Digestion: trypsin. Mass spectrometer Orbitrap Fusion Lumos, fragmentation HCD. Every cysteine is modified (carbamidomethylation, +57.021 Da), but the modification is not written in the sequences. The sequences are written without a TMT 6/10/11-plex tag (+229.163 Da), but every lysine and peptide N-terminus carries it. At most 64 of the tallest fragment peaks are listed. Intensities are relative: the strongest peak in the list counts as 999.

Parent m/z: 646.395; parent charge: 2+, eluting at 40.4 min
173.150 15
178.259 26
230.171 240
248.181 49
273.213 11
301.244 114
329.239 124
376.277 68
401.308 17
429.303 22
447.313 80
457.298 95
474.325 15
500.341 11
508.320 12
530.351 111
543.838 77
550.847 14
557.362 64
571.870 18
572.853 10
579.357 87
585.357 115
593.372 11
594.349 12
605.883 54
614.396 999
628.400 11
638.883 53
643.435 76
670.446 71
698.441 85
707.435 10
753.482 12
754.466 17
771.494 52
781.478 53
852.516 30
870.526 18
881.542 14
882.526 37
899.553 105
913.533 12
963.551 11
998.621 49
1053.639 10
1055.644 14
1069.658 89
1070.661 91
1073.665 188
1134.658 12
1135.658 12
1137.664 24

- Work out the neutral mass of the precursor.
  1290.775 Da, from (m/z − 1.00728) × 2.

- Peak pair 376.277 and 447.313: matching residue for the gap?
  Gap: 71.036 | Match: alanine (A) | Residue mass: 71.037

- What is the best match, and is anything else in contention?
  1) VQQLM(+15.99)AK 0.99

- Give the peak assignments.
  614.396	p-CH4SO++
230.171	whole tag
329.239	b1
585.357	b3
301.244	a1
530.351	y3-CH4SO
899.553	y6-CH4SO
457.298	b2
698.441	b4
447.313	y2
643.435	y4-CH4SO
670.446	a4
376.277	y1
557.362	a3
781.478	b5-CH4SO
771.494	y5-CH4SO
852.516	b6-CH4SO
429.303	a2
594.349	y3
963.551	y6
707.435	y4

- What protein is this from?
  Eukaryotic translation initiation factor 4 gamma 1 isoform 1 (H671_4g11665, A0A061I4T0), residues 983 to 989 (other genes whose proteins hold it: 1).

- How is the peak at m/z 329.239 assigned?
  At m/z 329.239: b1, corresponding to the first residue (V), charge 1+.